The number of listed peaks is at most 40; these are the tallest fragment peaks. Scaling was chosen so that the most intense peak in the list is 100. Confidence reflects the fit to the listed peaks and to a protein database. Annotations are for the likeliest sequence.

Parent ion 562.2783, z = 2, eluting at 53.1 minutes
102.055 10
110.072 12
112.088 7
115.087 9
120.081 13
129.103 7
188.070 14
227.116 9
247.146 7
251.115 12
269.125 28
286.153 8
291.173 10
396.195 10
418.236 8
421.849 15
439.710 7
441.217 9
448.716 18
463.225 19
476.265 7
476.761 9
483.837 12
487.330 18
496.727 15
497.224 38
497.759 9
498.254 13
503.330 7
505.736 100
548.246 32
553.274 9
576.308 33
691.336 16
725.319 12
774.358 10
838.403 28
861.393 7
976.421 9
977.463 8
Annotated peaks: a1+ 102.055, imm R-NH3 112.088, imm F 120.081, b2-NH3+ 269.125, b2+ 286.153, b6++ 396.195, b7++ 439.710, b8++ 496.727, y8++ 497.759, b4+ 548.246, precursor-H2O++ 553.274, y5+ 576.308, y6+ 691.336, b6-NH3+ 774.358, y7+ 838.403, b7-NH3+ 861.393, y8-NH3+ 977.463
Likeliest peptide: ERFDSRSNL, probability 99%
Formula: C46H74N16O17
Precursor mass error: +0.2 ppm
Explained intensity: 40%
Bonds covered: 7 of 8
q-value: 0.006
Organism: Homo sapiens
Precursor neutral mass: 1122.542 Da
Residues the ladder does not order: S5-R6

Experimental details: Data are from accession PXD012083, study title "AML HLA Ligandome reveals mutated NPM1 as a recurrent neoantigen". Taxonomy: Homo sapiens. Conditions of this sample: material: peripheral blood mononuclear cells; clinical group: acute myeloid leukemia; extract: HLA-bound peptides (immunoprecipitation). Sample preparation did not include digestion with a protease. Tandem mass spectra were obtained by HCD.